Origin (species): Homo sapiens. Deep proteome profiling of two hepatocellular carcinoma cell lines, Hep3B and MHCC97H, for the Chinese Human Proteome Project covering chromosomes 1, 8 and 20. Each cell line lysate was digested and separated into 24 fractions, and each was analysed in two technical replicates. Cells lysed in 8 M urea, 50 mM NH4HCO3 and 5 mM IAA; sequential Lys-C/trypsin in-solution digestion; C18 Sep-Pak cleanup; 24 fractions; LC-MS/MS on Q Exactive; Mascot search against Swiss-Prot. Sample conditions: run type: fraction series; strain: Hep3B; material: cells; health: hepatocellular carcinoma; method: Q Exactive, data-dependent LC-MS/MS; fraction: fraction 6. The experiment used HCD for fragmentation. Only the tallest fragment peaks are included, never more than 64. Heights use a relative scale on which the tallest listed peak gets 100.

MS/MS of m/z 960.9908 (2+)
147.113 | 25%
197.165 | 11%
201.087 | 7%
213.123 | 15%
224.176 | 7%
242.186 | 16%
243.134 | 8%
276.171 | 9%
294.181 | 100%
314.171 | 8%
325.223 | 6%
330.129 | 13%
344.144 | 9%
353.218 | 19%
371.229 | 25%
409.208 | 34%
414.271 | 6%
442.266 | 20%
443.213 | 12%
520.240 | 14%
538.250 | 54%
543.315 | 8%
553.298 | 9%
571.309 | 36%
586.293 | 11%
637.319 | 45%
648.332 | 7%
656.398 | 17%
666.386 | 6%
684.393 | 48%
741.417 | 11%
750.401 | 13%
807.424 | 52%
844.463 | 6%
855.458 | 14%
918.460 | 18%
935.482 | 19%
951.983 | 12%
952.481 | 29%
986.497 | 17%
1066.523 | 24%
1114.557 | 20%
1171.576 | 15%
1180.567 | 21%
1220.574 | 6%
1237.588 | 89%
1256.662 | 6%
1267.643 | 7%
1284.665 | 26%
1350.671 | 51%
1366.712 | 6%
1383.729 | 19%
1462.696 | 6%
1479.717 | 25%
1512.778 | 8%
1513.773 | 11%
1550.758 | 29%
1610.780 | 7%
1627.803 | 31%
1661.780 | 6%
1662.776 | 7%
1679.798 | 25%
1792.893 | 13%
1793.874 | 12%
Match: KLEAELGNMQGLVEDFK
ID confidence: 99%
PTMs: none | Elemental formula: C84H137N21O28S | Theoretical neutral mass: 1919.9663 Da | Intensity explained: 95% | Residues whose order the peaks leave open: none
Annotated peaks: y1 at 147.113; y2 at 294.181; y3 at 409.208; y4 at 538.250; y5 at 637.319; y6 at 750.401; y7 at 807.424; y8 at 935.482; y9 at 1066.523; y10 at 1180.567; y11 at 1237.588; y12 at 1350.671; y13 at 1479.717; y14 at 1550.758; y15 at 1679.798; y16 at 1792.893; b2 at 242.186; b3 at 371.229; b4 at 442.266; b5 at 571.309; b6 at 684.393; b7 at 741.417; b8 at 855.458; b9 at 986.497; b10 at 1114.557; b11 at 1171.576; b11^2 at 586.293; b12 at 1284.665; b13 at 1383.729; b14 at 1512.778; b15 at 1627.803; y2-H2O at 276.171; y4-H2O at 520.240; y8-NH3 at 918.460; y13-NH3 at 1462.696; y15-H2O at 1661.780; y15-NH3 at 1662.776; b2-H2O at 224.176; b3-H2O at 353.218; b5-H2O at 553.298; b6-H2O at 666.386; b12-NH3 at 1267.643; b13-NH3 at 1366.712; b15-NH3 at 1610.780; a4 at 414.271; a5 at 543.315; a6 at 656.398; a12 at 1256.662; p-H2O^2 at 951.983; p-NH3^2 at 952.481; int(EA) at 201.087; int(LE) at 243.134; int(LEA) at 314.171; int(EAE) at 330.129; int(VED) at 344.144; int(LEAE) at 443.213; b14 M+1 at 1513.773